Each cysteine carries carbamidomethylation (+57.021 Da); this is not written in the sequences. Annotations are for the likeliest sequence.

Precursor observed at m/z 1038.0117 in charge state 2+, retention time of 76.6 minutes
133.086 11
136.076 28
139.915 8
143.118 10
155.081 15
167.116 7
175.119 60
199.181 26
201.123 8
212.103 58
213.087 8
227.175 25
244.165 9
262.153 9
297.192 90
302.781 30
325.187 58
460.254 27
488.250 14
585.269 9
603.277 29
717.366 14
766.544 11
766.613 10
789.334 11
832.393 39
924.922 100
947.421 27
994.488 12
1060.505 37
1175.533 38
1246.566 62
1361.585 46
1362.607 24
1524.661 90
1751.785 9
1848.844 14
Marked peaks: 175.119: y(1) +R; 717.366: y(5); 832.393: y(6) +D; 947.421: y(7) +N(+0.98); 1060.505: y(8) +L; 1175.533: y(9) +D; 1246.566: y(10) +A; 1361.585: y(11) +N(+0.98); 1524.661: y(12) +Y; 1751.785: y(15) +GGI; 1848.844: y(16) +P; 924.922: y(16)^2; 227.175: b(2) +II; 199.181: a(2); 155.081: PG internal; 212.103: PGG internal; 325.187: IPGG internal; 488.250: PGGIY internal; 603.277: PGGIYN(+0.98) internal; 136.076: immonium Y
Best match: IIPGGIYN(+0.98)ADLN(+0.98)DEWVQR (confident)
Mods: deamidation on N8 and deamidation on N12 | Intensity explained: 73% | Cleavages seen: 11 of 17 | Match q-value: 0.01 | From protein: Cystatin-SN (CST1, P01037) | Protein positions: 29-46 | Species: Homo sapiens | Precursor neutral mass: 2074.009 Da

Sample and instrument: Sample organism: Homo sapiens. The sample: material: dental calculus; extract: demineralized, SP3 protein extraction. Proteolysis: trypsin. Recorded on Q Exactive.